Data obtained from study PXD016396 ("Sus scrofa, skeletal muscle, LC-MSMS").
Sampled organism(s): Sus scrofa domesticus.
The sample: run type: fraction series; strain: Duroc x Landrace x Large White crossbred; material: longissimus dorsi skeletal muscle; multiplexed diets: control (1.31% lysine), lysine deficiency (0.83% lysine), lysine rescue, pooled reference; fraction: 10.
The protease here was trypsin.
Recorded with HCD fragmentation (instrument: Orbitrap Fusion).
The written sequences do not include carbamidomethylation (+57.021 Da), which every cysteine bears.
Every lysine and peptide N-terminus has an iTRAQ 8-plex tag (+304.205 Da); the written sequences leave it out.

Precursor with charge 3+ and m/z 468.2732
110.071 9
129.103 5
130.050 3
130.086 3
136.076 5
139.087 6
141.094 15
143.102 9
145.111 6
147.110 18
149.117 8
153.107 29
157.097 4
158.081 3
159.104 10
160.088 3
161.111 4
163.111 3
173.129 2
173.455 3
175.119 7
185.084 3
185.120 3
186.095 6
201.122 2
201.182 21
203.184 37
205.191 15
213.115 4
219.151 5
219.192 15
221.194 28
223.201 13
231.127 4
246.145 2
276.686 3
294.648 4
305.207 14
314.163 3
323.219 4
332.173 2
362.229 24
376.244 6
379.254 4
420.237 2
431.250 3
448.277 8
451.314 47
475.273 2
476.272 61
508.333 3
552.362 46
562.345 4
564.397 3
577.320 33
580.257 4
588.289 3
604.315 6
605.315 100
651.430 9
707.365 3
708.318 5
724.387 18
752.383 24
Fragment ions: 451.314: y1+ +K; 552.362: y2+ +T; 276.686: y2++; 651.430: y3+ +V; 362.229: b1+ +G; 476.272: b2+ +N; 605.315: b3+ +E; 752.383: b4+ +F; 588.289: b3-NH3+; 448.277: a2+; 577.320: a3+; 724.387: a4+; 173.129: int. VT-CO; 201.122: int. VT
Peptide candidates:
1. GNEFVTK 0.99
PTMs: only the fixed ones | Error: -7.1 ppm | Explained intensity: 50% | Backbone bonds with an ion: 6 of 6 | Cleavage: one end was not made by the enzyme | Residues the ladder does not order: none